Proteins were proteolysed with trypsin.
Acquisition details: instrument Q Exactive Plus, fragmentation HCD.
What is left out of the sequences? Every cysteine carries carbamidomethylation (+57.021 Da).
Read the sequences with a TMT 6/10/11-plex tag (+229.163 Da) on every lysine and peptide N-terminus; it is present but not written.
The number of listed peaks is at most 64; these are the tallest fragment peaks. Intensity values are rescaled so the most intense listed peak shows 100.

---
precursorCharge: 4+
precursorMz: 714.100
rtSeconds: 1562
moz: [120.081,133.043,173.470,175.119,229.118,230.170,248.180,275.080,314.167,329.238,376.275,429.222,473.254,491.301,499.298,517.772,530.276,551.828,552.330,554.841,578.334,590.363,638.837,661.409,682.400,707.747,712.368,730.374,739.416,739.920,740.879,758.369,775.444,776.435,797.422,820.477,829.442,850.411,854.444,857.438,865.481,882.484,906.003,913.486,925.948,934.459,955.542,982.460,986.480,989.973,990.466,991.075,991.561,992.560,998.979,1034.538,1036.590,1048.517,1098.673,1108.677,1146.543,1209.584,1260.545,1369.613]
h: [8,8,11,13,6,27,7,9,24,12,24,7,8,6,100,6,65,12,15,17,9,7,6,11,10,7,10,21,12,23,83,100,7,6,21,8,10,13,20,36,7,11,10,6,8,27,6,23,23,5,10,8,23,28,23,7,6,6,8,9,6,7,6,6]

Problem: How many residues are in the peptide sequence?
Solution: 23 residues.

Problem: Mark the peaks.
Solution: 120.081 imm(F), 133.043 imm(C(cam)), 175.119 y1, 229.118 int. VE, 230.170 tag ion, 275.080 int. CN, 473.254 b2, 499.298 y5, 517.772 y9++, 530.276 b3, 638.837 y11++, 712.368 y12++, 730.374 a5, 740.879 y13++, 758.369 b5, 797.422 y14++, 829.442 a6, 854.444 y15++, 857.438 b6, 925.948 y16-NH3++, 934.459 y16++, 986.480 b7, 989.973 y17-H2O++, 990.466 y17-NH3++, 998.979 y17++, 1034.538 y9, 1048.517 y18++, 1146.543 y10-NH3, 1260.545 b9

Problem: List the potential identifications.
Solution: {"DQGPMVECNIGFIETYRDPAGVR": "99%"}

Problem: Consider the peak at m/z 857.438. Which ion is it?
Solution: mz=857.438; ion=b6; description=the first 6 residues (DQGPMV), charge 1+

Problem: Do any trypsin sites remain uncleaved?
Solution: 1 found, after R17.

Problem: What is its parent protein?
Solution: Dipeptidyl peptidase 3 (CTHT_0009590, G0S0D1, Chaetomium thermophilum), residues 302 to 324.

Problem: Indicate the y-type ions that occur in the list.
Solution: y1, y5, y9, y11, y12, y13, y14, y15, y16, y17 and y18.